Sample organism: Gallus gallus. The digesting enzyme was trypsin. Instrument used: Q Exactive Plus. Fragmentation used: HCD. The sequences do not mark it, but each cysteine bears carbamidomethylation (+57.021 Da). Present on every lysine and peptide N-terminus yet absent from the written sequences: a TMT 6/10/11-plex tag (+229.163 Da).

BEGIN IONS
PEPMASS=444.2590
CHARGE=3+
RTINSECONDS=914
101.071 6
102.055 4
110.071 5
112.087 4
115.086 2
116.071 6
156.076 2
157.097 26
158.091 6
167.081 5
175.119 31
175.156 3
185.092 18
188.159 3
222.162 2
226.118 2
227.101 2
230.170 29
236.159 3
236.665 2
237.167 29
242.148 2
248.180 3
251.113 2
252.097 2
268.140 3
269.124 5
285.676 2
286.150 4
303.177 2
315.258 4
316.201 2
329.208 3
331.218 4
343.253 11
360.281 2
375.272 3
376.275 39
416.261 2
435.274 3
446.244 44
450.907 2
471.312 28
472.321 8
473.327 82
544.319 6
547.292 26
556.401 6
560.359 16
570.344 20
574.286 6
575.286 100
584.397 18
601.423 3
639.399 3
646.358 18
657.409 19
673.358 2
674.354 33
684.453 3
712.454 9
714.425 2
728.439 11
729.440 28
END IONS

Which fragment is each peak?
102.055,immonium E
157.097,internal-PS-CO
167.081,internal-PS-H2O
185.092,internal-PS
230.170,cleaved tag
237.167,y2++
329.208,y4++
331.218,b1
376.275,y1
446.244,b2
473.327,y2
547.292,a3
560.359,y3
575.286,b3
639.399,y4-H2O
646.358,a4
657.409,y4
674.354,b4

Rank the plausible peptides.
TDEVPSPK
Estimated probability: 99%

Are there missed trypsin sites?
Zero missed sites.